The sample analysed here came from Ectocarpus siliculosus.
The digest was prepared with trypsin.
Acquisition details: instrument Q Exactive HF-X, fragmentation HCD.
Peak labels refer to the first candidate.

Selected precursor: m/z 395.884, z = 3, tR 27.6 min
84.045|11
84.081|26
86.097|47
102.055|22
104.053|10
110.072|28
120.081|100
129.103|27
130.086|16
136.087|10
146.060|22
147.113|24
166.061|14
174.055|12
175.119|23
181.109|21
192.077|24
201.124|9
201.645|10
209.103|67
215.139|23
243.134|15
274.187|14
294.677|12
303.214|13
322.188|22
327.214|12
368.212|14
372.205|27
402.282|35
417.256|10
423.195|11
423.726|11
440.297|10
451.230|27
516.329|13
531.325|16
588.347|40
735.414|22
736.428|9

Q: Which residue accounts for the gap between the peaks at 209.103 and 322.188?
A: That is a gap of 113.085, so it matches leucine or isoleucine (L/I) (residue mass 113.084).

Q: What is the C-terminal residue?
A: K, lysine.

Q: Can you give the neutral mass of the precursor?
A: It comes to 1184.630 Da, via (m/z − 1.00728) × 3.

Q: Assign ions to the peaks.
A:
ion	m/z
y1+ +K	147.113
y2+ +R	303.214
y3+ +V	402.282
y3++	201.645
y4+ +E	531.325
y5+ +G	588.347
y5++	294.677
y6+ +F	735.414
y6++	368.212
y9+++ +HLE	372.205
b2+ +AH	209.103
b3+ +L	322.188
b4+ +E	451.230
y1-H2O+	129.103
y1-NH3+	130.086
y7-H2O++	423.726
a2+	181.109
internal-LE-CO	215.139
internal-LE	243.134
immonium E-H2O	84.045
immonium K-NH3	84.081
immonium L/I	86.097
immonium E	102.055
immonium H	110.072
immonium F	120.081

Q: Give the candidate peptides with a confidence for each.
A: AHLEFGEVRK 99%
Probably mixed in: RGLITMVNKR, charge 3, m/z 396.57; its peaks: y1+ 175.119, b3+ 327.214, y3+ 417.256, b4+ 440.297, y4+ 516.329